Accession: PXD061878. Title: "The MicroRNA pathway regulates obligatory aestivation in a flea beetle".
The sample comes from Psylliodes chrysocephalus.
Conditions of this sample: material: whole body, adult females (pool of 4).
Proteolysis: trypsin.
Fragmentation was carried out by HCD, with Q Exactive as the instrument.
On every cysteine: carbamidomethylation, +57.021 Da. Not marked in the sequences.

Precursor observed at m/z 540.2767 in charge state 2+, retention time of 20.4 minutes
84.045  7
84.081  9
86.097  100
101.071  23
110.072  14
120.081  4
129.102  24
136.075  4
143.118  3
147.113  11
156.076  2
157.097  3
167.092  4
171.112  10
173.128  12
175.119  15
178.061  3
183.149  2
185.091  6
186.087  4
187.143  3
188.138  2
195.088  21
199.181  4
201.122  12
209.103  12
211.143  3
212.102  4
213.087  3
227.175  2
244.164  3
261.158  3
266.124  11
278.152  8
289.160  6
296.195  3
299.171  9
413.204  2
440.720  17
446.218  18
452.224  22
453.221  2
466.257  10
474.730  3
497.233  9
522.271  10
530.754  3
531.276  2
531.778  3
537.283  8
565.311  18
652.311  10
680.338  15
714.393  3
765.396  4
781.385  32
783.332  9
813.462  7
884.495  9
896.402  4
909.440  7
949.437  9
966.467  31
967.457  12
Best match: IGQTDIYNR
P(correct): 0.99
Lower-ranked matches: n/a
PTMs: none
Chemical formula: C46H74N14O16
Calculated mass: 1078.5407 Da
Mass error: -1.7 ppm
Cleavages seen: 8 of 8
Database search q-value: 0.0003
Source protein: Uncharacterized protein (PSYICH_LOCUS6925, A0A9P0CTR1)
Residues: 83-91
Precursor neutral mass: 1078.539 Da
Labelled peaks: 175.12 (y1 +R) | 289.16 (y2 +N) | 452.22 (y3 +Y) | 565.31 (y4 +I) | 680.34 (y5 +D) | 781.39 (y6 +T) | 909.44 (y7 +Q) | 966.47 (y8 +G) | 171.11 (b2 +IG) | 299.17 (b3 +Q) | 446.22 (y7-H2O^2+) | 949.44 (y8-NH3) | 474.73 (y8-H2O^2+) | 497.23 (b5-H2O) | 143.12 (a2) | 531.28 (prec-H2O^2+) | 186.09 (GQ internal) | 84.05 (imm. Q-NH3) | 86.10 (imm. L/I) | 101.07 (imm. Q) | 136.08 (imm. Y) | 531.78 (prec-H2O^2+ isotope)